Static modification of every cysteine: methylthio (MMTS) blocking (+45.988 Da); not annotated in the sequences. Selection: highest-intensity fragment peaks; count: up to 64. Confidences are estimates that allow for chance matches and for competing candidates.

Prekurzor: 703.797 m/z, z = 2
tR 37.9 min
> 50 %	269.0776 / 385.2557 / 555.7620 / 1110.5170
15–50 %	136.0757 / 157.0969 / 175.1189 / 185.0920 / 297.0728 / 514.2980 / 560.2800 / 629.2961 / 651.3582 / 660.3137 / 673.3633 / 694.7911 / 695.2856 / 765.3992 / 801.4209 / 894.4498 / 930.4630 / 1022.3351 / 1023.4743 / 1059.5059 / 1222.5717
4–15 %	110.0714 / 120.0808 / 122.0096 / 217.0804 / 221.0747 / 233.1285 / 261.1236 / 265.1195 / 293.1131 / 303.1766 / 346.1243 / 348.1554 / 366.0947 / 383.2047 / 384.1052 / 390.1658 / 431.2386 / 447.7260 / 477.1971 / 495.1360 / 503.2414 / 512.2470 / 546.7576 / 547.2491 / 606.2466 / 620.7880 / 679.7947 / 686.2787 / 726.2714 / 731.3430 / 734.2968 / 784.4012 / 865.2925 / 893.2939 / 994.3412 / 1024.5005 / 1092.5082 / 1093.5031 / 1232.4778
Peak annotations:
  175.1189 y1
  385.2557 y3
  514.2980 y4
  651.3582 y5
  765.3992 y6
  383.2047 y6^2+
  894.4498 y7
  447.7260 y7^2+
  512.2470 y8^2+
  1110.5170 y9
  555.7620 y9^2+
  629.2961 y10^2+
  297.0728 b2
  384.1052 b3
  893.2939 b7
  1022.3351 b8
  1232.4778 b10
  503.2414 y8-H2O^2+
  1092.5082 y9-H2O
  546.7576 y9-H2O^2+
  547.2491 y9-NH3^2+
  620.7880 y10-NH3^2+
  366.0947 b3-H2O
  495.1360 b4-H2O
  122.0096 a1
  269.0776 a2
  865.2925 a7
  994.3412 a8
  694.7911 parent-H2O^2+
  695.2856 parent-NH3^2+
  217.0804 int SE
  346.1243 int SEE
  110.0714 imm. H
  120.0808 imm. F
Call: CFSEENHEPLR
Est. probability: 0.99
Elemental formula: C58H87N17O20S2
Explained intensity: 64%
Cleavages seen: 9 of 10
Protein match: Vacuolar protein sorting-associated protein 35 (Vps35, A0A8I6AI89)
Observed mass: 1405.579 Da
Likely also present: SPYEEQLEQQR [z=2] - b2 185.0920, y2 303.1766, b3 348.1554, y3 431.2386, b4 477.1971, y4 560.2800, y5 673.3633, b6 734.2968, y6 801.4209, y7 930.4630, y8 1059.5059, y9 1222.5717

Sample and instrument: Sample source (organism): Rattus norvegicus. Conditions of this sample: strain: BXH6 recombinant inbred; material: liver; genotype: Tuft1 nonsense mutant. Cleavage enzyme: trypsin. Spectra from Orbitrap Exploris 480, fragmentation method HCD.